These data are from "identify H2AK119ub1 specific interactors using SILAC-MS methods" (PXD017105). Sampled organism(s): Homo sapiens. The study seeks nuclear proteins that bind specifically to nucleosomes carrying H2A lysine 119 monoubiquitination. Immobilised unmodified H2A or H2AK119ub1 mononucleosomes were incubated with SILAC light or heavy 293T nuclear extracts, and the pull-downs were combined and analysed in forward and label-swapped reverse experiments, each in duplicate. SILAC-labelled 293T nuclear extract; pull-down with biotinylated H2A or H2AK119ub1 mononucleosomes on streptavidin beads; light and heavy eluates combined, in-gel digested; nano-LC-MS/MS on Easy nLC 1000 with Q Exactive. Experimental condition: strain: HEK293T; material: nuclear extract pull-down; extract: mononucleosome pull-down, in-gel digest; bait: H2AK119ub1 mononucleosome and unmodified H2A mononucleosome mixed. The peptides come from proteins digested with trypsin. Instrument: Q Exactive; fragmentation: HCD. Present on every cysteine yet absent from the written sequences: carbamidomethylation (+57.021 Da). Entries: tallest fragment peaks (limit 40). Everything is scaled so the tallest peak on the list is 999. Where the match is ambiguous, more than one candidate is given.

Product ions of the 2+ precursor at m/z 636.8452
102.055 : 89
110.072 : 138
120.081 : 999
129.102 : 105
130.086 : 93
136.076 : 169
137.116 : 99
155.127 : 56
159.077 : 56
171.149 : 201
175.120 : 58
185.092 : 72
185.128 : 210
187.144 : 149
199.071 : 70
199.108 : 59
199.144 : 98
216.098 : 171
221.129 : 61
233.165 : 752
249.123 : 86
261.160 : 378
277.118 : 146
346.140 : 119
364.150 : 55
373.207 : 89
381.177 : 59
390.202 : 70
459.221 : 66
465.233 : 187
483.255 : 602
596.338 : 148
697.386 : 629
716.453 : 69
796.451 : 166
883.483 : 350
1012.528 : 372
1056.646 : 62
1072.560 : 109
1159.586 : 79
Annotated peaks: 120.081: F immonium | 233.165: a2 | 697.386: y6 | 483.255: y4 | 261.160: b2 | 1012.528: y9 | 883.483: y8 | 185.128: y1 | 796.451: y7 | 596.338: y5 | 277.118: int FE | 346.140: int FES-H2O | 102.055: E immonium | 249.123: int FE-CO | 1159.586: y10 | 185.092: int PS | 390.202: b3 | 459.221: b4-H2O | 364.150: int FES
Rank 1: IFESVTLPSNR[Label:13C(6)15N(4)] (prob. 99%)
Formula: C50[13C]6H91N11[15N]4O18
Error: +0.7 ppm
Explained intensity: 71%
Protein: Histone-lysine N-methyltransferase 2A (KMT2A, Q03164)
Species: Homo sapiens
Residues the ladder does not order: P8-N10